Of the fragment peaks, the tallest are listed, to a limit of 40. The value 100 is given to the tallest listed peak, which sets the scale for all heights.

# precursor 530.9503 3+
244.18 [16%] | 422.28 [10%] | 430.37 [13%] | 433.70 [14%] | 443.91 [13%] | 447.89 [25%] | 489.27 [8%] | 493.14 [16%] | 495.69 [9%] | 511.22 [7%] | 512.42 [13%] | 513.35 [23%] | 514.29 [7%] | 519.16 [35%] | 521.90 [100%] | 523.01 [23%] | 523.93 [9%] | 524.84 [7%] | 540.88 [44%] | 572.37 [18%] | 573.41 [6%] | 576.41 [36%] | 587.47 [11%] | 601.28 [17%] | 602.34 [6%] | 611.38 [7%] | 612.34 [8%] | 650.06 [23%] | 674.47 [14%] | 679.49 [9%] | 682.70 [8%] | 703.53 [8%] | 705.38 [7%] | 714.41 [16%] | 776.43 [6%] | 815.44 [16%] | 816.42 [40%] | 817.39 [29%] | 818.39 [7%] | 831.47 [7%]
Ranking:
1) KNEFSVTALDELPK [90%]
PTMs: none; Chemical formula: C71H115N17O24; Calculated monoisotopic mass: 1589.8301 Da; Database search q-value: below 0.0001; Protein match: Solute carrier family 35 member F6 (A0A8W8I3N9); Position in protein: 83-96; Protein's organism: Magallana gigas; Precursor neutral mass: 1589.829 Da; Order taken from the database: K1-F4, T7-A8, D10-L12, P13-K14
Annotated peaks: 244.18 [y2]; 430.37 [b8-H2O(2+)]; 443.91 [y8(2+)]; 493.14 [y9(2+)]; 495.69 [b9(2+)]; 519.16 [b4]; 601.28 [y5]; 602.34 [y5+i]; 674.47 [b12(2+)]; 705.38 [b6]; 714.41 [y6]

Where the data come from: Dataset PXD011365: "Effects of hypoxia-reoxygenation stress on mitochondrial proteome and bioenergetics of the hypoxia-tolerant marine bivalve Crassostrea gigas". Organism(s): Magallana gigas. Experimental condition: material: gill mitochondria; extract: phosphoprotein-enriched mitochondrial proteins. Protein cleavage by trypsin. MS2 resolution: low (0.5 m/z tolerance).